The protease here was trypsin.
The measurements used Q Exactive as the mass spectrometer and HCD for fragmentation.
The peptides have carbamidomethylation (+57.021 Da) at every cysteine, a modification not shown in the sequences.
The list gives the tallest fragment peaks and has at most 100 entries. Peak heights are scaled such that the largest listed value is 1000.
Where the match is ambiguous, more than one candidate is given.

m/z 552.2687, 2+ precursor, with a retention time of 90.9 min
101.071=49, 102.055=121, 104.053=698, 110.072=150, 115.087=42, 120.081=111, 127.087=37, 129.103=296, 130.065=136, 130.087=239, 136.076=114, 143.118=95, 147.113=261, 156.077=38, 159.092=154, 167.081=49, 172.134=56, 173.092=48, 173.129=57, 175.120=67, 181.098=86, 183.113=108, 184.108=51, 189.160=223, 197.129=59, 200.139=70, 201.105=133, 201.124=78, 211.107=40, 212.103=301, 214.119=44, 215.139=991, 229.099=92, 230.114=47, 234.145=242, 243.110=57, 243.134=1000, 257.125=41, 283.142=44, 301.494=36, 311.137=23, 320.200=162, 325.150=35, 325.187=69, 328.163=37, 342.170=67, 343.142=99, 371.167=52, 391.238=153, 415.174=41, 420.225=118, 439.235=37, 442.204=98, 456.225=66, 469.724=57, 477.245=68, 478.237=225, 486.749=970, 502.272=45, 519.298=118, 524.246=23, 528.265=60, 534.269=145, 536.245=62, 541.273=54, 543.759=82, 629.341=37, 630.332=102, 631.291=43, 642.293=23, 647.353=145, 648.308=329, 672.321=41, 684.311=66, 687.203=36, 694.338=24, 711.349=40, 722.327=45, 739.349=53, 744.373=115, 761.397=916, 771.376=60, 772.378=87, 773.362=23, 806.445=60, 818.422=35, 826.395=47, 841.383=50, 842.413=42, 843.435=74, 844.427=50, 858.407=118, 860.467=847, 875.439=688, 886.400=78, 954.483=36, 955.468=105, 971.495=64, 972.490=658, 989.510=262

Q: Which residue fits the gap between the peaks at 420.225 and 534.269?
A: Here the gap is 114.044, a match for asparagine (N) with its residue mass of 114.043.

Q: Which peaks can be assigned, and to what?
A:
y8²⁺	486.749
y6	761.397
imm(M)	104.053
y7	875.439
y8	972.490
y5	648.308
internal PN	212.103
y1-H2O	129.103
y1	147.113
y2	234.145
y1-NH3	130.087
y8-NH3²⁺	478.237
imm(W)	159.092
y4	534.269
a2	201.105
y7-NH3	858.407
y3	420.225
y6-NH3	744.373
y8-NH3	955.468
b3	343.142
b2	229.099
p-NH3²⁺	543.759
internal PNL	325.187
b6	684.311
b4	456.225
internal PNLNNW	739.349
internal PN-CO	184.108
y5-NH3	631.291
internal NNW	415.174
y8-H2O	954.483

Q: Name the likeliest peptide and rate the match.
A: MPNLNNWSK (near certain, 99%)

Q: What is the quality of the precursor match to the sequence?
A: The calculated m/z comes out at 552.2688, for an error of -0.1 ppm.

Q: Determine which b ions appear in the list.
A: b2, b3, b4 and b6.

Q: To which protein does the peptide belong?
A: U3 small nucleolar RNA-associated protein 25 homolog (UTP25, Q5ZLG3, Gallus gallus), residues 533 to 541 (shared; other genes: 1).